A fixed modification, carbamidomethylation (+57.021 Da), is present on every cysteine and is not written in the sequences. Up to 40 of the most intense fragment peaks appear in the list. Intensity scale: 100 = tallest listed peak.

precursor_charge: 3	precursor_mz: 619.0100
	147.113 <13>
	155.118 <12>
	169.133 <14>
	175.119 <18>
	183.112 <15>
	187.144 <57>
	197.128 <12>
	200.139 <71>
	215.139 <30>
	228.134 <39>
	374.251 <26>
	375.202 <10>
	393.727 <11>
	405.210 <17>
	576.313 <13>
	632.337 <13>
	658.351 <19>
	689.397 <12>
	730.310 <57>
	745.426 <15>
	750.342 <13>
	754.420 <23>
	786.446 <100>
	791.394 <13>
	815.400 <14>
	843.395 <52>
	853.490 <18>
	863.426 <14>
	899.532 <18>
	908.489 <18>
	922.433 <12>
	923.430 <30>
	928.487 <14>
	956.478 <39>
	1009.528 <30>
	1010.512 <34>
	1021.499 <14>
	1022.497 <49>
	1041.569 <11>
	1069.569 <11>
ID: RDDGTGQLLLPLSDARK [0.90]
Formula: C78H135N25O27 | Monoisotopic mass: 1853.9959 Da | Error: +6.6 ppm | Intensity explained: 39% | Source protein: Plectin (PLEC, Q15149) | Location: 4003-4019 | Taxon: Homo sapiens | Residues the ladder does not order: R1-Q7, S13-D14, A15-R16
Interpreted peaks:
147.11: y1
374.25: y3
393.73: y7 2+
576.31: y5
689.40: y6
730.31: b7
786.45: y7
815.40: a8
843.40: b8
899.53: y8
928.49: a9
956.48: b9
1041.57: a10
1069.57: b10

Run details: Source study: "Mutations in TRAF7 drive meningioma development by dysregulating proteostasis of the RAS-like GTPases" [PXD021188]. Taxon: Homo sapiens. Proteins were proteolysed with trypsin. Which instrument? Q Exactive HF.